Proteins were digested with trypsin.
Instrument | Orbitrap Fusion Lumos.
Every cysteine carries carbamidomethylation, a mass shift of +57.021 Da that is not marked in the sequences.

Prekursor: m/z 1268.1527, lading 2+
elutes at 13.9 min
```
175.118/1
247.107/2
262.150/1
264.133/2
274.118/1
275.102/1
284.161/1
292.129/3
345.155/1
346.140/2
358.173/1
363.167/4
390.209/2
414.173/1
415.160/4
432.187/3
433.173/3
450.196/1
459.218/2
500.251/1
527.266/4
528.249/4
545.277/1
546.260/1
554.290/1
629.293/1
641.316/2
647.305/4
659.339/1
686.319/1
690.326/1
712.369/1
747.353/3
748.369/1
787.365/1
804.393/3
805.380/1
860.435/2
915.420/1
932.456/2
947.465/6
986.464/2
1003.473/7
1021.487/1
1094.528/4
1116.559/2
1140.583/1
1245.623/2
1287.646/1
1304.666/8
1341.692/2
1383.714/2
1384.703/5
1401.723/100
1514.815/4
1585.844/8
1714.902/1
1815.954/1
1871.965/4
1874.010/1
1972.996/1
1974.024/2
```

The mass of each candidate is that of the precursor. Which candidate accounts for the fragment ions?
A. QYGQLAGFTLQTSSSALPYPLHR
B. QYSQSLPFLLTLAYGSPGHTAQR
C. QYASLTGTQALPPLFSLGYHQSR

Choose C, QYASLTGTQALPPLFSLGYHQSR.

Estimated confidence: 0.99
Fragment assignments:
175.118 y1
262.150 y2
264.133 a2
274.118 b2-18
275.102 b2-17
292.129 b2
345.155 b3-18
346.140 b3-17
358.173 int GTQA
363.167 b3
390.209 y3
432.187 b4-18
433.173 b4-17
450.196 b4
527.266 y4
545.277 b5-18
546.260 b5-17
647.305 b6-17
690.326 y5
747.353 y6
804.393 b8-18
805.380 b8-17
860.435 y7
932.456 b9-18
947.465 y8
1003.473 b10-18
1021.487 b10
1094.528 y9
1116.559 b11-18
1287.646 y11-17
1304.666 y11
1383.714 y12-18
1384.703 y12-17
1401.723 y12
1514.815 y13
1585.844 y14
1871.965 y17
1972.996 y18